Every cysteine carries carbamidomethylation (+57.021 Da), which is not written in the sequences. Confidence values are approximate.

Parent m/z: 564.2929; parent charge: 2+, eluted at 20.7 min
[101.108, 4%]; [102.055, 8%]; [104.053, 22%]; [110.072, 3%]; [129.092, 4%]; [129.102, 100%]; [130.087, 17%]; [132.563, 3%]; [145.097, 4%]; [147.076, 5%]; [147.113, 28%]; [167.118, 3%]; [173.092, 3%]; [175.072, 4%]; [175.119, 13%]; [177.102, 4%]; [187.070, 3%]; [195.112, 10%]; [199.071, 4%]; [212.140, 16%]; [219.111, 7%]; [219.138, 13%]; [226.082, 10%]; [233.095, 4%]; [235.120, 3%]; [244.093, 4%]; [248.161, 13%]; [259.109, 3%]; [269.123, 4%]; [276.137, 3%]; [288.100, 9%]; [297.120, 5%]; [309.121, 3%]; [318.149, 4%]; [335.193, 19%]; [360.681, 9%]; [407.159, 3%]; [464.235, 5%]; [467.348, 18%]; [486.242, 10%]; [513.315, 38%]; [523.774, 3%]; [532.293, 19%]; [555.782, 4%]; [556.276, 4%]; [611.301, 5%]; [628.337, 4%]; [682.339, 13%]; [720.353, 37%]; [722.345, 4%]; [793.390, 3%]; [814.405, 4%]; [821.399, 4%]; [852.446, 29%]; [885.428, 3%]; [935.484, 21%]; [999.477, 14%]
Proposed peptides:
1. KM[Oxidation]GLAFESTK: very high, 99%
Modified residues: oxidation on M2 | Calculated monoisotopic mass: 1126.5692 Da | Share of listed intensity explained: 57% | Bond coverage: 8 of 9 | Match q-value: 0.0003 | From protein: Apolipoprotein B-100 (APOB, P04114) | Position in protein: 305-314 | Species: Homo sapiens | Neutral mass: 1126.571 Da | Order not fixed by the main ion series: G3-L4
Fragment ions: a1 (101.108), E immonium (102.055), M immonium (104.053), y1-H2O (129.102), y1-NH3 (130.087), y1 (147.113), b2-CH4SO (212.140), y2 (248.161), b2-NH3 (259.109), b2 (276.137), int M[Oxidation]GL (318.149), y3 (335.193), y4 (464.235), parent-CH4SO++ (532.293), parent-NH3++ (555.782), y5 (611.301), y6 (682.339), b7 (793.390), y8 (852.446), y9-CH4SO (935.484), y9 (999.477)

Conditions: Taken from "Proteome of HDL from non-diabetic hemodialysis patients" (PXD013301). Source species: Homo sapiens. Conditions of this sample: material: HDL from plasma; clinical group: hemodialysis, non-diabetic. Digestion protease: trypsin. The mass spectrometer used for acquisition was Q Exactive.